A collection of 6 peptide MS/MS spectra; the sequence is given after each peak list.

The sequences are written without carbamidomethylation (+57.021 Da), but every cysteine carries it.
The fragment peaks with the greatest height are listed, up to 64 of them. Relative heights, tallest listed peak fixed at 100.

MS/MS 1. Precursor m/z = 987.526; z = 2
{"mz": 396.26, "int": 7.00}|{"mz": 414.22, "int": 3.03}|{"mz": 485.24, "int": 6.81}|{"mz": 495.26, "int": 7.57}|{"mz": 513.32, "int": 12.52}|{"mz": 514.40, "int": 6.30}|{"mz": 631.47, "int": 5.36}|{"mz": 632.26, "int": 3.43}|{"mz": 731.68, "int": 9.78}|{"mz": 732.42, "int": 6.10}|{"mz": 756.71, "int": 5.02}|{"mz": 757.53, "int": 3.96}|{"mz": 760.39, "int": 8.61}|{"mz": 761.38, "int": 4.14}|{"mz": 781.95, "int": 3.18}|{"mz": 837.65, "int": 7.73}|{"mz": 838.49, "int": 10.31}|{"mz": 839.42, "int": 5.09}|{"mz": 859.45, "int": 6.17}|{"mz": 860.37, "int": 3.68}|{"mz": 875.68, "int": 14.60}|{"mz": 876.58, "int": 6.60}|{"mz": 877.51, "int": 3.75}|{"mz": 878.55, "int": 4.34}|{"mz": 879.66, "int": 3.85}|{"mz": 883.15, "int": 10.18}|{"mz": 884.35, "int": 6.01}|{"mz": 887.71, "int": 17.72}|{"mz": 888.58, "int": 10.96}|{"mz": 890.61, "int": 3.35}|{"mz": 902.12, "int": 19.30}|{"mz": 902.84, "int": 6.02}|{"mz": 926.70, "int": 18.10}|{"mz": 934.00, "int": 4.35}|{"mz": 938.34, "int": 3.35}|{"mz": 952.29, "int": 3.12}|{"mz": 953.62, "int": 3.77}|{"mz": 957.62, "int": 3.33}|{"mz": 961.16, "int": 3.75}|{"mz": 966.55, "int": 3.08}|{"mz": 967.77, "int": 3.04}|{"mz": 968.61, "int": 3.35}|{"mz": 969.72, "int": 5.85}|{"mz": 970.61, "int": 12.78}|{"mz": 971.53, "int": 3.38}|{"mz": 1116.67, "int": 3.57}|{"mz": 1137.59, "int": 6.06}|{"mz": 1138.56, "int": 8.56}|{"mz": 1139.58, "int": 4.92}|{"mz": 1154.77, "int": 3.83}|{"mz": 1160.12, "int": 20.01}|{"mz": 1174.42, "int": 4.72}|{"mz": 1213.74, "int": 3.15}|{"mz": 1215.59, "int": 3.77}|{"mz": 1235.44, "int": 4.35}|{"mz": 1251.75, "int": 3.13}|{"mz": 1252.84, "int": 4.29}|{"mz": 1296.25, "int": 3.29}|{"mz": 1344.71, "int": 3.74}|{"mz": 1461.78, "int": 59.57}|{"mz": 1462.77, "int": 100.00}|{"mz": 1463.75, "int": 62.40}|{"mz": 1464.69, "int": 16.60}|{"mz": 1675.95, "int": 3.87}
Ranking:
1. SLVGGVPNLFMVEGVDNVK | probable, 90%
Modified residues: none; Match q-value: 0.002; Organism: Ceratopteris richardii; Measured neutral mass: 1973.037 Da; Order taken from the database: S1-L2, V3-G5, P7-L9, F10-M11, G14-K19
Peak annotations:
mz,ion
396.26,b5-H2O
414.22,b5
485.24,a6
495.26,b6-H2O
513.32,b6
631.47,y6
731.68,y13²⁺
760.39,y7
761.38,y7 isotope
859.45,y8
860.37,y8 isotope
887.71,y17²⁺
966.55,b10-H2O
1137.59,y10
1461.78,y13

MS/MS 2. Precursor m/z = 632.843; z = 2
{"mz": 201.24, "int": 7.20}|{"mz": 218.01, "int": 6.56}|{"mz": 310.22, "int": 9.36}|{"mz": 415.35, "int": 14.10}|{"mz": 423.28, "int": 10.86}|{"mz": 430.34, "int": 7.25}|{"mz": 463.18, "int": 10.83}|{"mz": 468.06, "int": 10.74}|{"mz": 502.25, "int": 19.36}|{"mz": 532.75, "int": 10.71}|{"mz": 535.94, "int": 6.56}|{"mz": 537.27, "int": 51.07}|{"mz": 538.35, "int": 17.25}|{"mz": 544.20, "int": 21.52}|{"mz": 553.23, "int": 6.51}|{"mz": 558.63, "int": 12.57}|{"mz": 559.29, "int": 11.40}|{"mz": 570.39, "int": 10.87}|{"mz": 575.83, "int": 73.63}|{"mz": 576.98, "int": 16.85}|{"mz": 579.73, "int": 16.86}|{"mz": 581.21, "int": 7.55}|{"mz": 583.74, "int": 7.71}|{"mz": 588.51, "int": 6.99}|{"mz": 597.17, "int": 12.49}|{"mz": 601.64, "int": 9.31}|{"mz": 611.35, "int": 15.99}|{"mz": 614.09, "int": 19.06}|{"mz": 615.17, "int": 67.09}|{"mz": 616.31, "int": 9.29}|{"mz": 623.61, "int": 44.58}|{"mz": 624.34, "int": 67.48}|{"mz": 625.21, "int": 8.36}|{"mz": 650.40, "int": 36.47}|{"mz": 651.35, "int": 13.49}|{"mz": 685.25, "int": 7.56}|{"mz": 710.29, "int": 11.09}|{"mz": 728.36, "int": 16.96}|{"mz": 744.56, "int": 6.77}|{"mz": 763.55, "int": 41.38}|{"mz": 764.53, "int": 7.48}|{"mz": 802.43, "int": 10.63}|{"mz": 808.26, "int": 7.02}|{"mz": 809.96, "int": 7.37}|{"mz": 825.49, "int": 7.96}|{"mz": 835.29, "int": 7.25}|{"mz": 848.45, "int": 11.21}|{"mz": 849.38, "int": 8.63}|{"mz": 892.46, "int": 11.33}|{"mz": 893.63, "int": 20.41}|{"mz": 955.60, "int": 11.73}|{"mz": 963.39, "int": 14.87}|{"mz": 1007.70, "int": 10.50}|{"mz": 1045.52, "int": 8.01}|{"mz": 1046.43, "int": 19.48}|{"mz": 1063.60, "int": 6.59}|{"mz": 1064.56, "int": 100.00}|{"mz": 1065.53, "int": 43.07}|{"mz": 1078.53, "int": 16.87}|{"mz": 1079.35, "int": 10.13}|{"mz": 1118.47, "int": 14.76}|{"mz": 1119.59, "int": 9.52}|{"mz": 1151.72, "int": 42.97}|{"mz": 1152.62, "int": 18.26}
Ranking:
1. ISGDELINLYK | confident, 99%
Modified residues: none; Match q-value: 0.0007; Organism: Ceratopteris richardii; Measured neutral mass: 1263.671 Da; Order taken from the database: G3-D4
Peak annotations:
mz,ion
201.24,b2
310.22,y2
423.28,y3
502.25,b5
532.75,y9²⁺
537.27,y4
538.35,y4 isotope
615.17,b6
616.31,b6 isotope
623.61,precursor-H2O²⁺
650.40,y5
651.35,y5 isotope
710.29,b7-H2O
728.36,b7
763.55,y6
764.53,y6 isotope
825.49,b8-NH3
892.46,y7
955.60,b9
1064.56,y9
1065.53,y9 isotope
1118.47,b10
1119.59,b10 isotope
1151.72,y10
1152.62,y10 isotope

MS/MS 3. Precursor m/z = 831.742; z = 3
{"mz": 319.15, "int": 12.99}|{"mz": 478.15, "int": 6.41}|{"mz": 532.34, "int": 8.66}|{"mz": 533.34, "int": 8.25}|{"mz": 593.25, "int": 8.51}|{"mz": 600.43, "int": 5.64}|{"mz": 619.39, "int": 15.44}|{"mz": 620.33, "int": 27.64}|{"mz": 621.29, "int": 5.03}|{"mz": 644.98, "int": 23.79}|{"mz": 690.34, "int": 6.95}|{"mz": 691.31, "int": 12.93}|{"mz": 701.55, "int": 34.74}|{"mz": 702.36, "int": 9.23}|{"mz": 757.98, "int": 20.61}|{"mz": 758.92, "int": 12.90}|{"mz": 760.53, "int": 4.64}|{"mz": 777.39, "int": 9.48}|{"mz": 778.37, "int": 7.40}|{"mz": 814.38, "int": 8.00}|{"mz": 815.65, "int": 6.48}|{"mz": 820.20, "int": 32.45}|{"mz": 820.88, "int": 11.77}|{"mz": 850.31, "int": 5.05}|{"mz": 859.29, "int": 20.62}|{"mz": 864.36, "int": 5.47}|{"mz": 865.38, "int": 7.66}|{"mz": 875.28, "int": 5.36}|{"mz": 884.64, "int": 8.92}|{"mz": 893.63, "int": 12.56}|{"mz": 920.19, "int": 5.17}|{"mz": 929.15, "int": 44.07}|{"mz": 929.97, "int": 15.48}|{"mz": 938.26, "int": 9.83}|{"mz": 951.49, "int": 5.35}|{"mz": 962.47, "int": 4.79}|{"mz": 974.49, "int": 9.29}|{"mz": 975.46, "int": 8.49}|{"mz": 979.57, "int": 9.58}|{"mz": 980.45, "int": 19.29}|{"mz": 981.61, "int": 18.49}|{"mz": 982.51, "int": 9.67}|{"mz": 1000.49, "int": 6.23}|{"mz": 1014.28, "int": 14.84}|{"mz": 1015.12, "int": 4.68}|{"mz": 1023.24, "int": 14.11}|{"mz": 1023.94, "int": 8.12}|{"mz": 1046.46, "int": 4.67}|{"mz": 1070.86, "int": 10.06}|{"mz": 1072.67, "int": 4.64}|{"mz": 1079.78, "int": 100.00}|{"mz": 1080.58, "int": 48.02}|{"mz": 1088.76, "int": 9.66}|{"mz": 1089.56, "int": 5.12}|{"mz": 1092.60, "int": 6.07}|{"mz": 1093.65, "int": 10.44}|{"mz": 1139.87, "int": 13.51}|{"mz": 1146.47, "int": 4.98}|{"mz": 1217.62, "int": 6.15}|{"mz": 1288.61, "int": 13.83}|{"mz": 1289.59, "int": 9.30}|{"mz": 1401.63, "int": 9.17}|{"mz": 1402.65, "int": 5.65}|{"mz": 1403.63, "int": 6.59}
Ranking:
1. SEGGFDPNAVATAAILDSSASTINGK | confident, 99%
Modified residues: none; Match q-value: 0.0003; Organism: Ceratopteris richardii; Measured neutral mass: 2492.204 Da; Order taken from the database: S1-F5, P7-A9, A11-T12, S19-A20, T22-I23, N24-K26
Peak annotations:
mz,ion
478.15,b5
532.34,y5
593.25,b6
600.43,b13-H2O²⁺
619.39,y6
644.98,b14²⁺
701.55,b15²⁺
757.98,b16²⁺
777.39,y8
815.65,b17²⁺
859.29,b18²⁺
864.36,y9
875.28,b9
893.63,b19-H2O²⁺ or y19-H2O²⁺
929.15,b20-H2O²⁺
938.26,b20²⁺
951.49,y20²⁺
962.47,y10-NH3
974.49,b10
979.57,y10
1023.24,b22-H2O²⁺
1079.78,b23-H2O²⁺
1088.76,b23²⁺
1092.60,y11
1146.47,b12
1217.62,b13
1288.61,b14
1289.59,b14 isotope
1401.63,b15
1402.65,b15 isotope

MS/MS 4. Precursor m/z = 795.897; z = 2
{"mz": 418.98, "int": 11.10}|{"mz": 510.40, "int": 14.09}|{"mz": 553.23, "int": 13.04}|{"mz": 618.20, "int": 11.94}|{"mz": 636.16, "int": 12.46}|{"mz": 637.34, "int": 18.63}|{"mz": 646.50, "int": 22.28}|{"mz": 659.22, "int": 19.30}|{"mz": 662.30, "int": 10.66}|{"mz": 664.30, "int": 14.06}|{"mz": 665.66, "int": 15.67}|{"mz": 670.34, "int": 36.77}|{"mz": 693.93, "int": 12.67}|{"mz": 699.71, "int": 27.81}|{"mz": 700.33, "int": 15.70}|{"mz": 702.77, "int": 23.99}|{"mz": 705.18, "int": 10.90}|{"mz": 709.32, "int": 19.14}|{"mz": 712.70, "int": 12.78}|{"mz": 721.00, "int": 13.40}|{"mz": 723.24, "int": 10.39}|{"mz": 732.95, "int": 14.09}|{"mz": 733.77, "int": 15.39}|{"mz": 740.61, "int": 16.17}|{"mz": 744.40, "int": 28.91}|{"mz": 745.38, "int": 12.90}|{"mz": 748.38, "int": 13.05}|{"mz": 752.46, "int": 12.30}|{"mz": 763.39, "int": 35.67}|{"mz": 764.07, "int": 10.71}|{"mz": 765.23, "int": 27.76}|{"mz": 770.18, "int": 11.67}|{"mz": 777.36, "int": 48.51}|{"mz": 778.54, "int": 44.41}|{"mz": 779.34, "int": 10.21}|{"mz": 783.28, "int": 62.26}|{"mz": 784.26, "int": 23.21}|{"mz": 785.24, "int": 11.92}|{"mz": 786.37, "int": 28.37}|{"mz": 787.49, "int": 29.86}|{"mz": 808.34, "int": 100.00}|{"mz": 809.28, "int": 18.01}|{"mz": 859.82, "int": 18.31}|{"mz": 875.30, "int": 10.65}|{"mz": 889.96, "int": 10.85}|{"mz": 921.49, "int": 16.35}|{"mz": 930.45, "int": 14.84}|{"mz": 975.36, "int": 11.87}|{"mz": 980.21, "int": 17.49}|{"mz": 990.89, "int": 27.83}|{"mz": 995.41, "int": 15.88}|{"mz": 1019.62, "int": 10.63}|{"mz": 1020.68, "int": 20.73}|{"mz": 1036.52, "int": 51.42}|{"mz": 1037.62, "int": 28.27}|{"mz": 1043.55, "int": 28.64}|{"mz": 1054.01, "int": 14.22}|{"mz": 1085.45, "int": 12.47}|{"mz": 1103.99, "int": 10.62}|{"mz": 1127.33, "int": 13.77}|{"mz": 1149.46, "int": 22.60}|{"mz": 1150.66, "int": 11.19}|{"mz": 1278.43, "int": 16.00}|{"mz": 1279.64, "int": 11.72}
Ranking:
1. VGGVEIDIPAM[+15.9949]M[+15.9949]AQK | probable, 90%
Modified residues: oxidation on M11 and oxidation on M12; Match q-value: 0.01; Organism: Ceratopteris richardii; Measured neutral mass: 1589.779 Da; Order taken from the database: V1-V4, P9-K15
Peak annotations:
mz,ion
670.34,b7
783.28,b8
784.26,b8 isotope
808.34,y7
809.28,y7 isotope
921.49,y8
1036.52,y9
1037.62,y9 isotope
1149.46,y10
1278.43,y11

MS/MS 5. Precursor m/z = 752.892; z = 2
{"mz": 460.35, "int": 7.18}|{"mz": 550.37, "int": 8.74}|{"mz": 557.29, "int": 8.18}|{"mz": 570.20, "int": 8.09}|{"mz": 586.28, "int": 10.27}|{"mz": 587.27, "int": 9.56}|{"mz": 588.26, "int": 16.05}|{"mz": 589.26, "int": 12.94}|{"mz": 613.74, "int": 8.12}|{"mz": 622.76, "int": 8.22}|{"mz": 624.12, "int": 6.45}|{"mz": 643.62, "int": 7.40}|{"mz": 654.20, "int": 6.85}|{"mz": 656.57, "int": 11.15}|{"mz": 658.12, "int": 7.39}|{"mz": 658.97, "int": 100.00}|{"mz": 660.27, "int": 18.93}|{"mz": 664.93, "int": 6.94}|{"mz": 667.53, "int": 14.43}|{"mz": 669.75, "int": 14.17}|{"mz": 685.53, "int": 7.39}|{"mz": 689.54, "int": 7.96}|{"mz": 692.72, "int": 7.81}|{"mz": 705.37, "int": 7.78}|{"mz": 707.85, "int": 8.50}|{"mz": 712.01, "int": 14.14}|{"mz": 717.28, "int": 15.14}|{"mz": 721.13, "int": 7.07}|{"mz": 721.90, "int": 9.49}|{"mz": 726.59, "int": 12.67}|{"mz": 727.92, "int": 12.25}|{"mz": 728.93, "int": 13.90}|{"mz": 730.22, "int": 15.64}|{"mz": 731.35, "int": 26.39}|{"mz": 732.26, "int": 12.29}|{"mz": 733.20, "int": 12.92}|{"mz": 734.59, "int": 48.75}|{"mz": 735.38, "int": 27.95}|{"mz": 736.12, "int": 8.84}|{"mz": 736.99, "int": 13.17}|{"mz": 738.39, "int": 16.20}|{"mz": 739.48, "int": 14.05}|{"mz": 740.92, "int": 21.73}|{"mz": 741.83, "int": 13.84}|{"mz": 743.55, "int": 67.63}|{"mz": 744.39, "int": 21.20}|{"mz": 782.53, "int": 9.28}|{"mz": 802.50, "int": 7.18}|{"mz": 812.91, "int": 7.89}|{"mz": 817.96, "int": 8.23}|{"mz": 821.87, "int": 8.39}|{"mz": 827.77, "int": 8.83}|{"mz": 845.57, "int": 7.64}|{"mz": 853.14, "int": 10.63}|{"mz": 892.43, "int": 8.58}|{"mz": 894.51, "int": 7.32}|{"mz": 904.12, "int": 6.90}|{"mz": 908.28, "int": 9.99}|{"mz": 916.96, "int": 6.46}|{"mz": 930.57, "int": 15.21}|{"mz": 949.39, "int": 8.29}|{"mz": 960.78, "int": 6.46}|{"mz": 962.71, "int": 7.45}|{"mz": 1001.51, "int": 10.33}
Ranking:
1. STPFAAQAAAETAIR | confident, 99%
Modified residues: none; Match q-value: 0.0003; Measured neutral mass: 1503.769 Da; Order taken from the database: S1-T2, P3-A5, A10-E11, T12-R15
Peak annotations:
mz,ion
460.35,y4
557.29,b6-H2O
658.97,y13²⁺
660.27,y6
731.35,y7
732.26,y7 isotope
743.55,precursor-H2O²⁺
802.50,y8
930.57,y9
1001.51,y10

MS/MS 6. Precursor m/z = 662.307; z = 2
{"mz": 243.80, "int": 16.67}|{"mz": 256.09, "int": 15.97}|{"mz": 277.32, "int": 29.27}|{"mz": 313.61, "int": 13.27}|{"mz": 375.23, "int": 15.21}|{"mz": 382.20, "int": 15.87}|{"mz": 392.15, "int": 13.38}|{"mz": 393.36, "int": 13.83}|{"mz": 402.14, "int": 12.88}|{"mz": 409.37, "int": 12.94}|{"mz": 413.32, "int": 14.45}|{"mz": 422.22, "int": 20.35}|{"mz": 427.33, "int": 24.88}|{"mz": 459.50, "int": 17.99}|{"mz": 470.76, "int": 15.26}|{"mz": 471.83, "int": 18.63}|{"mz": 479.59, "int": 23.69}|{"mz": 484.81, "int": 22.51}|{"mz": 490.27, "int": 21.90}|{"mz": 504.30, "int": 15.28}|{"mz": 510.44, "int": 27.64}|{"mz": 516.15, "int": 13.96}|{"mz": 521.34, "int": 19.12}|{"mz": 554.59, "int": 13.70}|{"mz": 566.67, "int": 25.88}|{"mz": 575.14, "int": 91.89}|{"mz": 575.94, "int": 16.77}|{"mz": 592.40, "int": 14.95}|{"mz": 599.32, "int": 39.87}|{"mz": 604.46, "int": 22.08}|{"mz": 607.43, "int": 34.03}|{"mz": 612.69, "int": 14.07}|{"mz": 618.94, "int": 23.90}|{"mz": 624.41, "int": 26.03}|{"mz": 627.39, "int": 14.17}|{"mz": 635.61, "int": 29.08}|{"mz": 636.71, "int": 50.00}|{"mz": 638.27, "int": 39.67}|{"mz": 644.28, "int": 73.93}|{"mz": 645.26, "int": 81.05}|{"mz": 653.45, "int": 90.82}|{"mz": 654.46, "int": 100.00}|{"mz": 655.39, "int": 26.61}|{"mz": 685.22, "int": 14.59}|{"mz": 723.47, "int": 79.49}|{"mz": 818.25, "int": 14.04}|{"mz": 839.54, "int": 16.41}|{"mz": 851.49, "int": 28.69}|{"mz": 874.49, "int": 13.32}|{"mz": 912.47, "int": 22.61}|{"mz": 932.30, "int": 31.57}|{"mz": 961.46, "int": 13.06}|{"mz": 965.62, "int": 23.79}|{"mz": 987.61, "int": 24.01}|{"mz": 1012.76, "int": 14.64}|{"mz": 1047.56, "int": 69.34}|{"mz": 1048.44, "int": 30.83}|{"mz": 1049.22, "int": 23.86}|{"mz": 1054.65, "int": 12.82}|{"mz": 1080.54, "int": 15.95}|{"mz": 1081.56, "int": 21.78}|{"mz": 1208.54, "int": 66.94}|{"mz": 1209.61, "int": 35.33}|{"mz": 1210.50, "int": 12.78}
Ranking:
1. YIDSQAATDDKP | confident, 99%
Modified residues: none; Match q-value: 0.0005; Organism: Ceratopteris richardii; Measured neutral mass: 1322.599 Da; Order taken from the database: Y1-I2, S4-Q5, T8-D9
Peak annotations:
mz,ion
277.32,b2
392.15,b3
575.14,y5
607.43,b5
653.45,precursor-H2O²⁺
932.30,y9
965.62,b9
1047.56,y10
1048.44,y10 isotope
1080.54,b10
1208.54,b11
1209.61,b11 isotope

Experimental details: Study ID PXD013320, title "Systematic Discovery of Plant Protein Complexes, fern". Organism of origin: Ceratopteris richardii. Cleaved with trypsin. Acquisition was done on Orbitrap Fusion. MS2 resolution: low (0.5 m/z tolerance).